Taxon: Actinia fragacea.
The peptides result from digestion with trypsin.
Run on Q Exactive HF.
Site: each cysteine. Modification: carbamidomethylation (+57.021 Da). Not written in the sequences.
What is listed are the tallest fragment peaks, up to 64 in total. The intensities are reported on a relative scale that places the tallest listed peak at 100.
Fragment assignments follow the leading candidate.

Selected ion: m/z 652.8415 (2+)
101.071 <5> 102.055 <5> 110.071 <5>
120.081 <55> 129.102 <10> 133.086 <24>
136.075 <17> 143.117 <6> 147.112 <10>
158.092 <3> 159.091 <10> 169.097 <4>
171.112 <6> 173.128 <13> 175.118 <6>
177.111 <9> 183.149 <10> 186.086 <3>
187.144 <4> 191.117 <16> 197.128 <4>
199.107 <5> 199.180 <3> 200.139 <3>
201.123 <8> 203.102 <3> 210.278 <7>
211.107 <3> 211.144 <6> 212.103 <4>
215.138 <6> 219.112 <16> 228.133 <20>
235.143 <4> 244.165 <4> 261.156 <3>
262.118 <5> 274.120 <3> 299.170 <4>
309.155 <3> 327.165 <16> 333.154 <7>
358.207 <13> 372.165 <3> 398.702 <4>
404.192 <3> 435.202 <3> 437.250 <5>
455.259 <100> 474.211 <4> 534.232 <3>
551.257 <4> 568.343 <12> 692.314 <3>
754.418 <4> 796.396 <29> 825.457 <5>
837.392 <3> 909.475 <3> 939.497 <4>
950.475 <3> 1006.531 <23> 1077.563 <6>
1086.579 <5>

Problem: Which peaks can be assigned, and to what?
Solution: y_1 147.11, y_2 261.16, y_3 358.21, y_4 455.26, y_5 568.34, y_6 754.42, y_7 825.46, y_8 939.50, b_2 219.11, b_5 551.26, y_1-H2O 129.10, y_4-H2O 437.25, b_5-NH3 534.23, a_2 191.12, internal NA-CO 158.09, internal IP-CO 183.15, internal NA 186.09, internal IP 211.14, internal PN 212.10, internal FN 262.12, internal PPN 309.16, internal AFN 333.15, internal NAW 372.17, internal AFNA 404.19, imm(F) 120.08, imm(W) 159.09

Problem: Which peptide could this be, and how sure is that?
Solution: FAFNAWIPPNK (prob. 0.99)

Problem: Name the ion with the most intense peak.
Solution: mz=455.259; ion=y_4; description=the last 4 residues (PPNK), charge 1+

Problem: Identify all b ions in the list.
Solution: b2 and b5.

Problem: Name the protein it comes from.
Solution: Lipoxygenase homology domain-containing protein 1-like (LOC116288379, A0A6P8HEM2, Actinia tenebrosa), residues 124 to 134.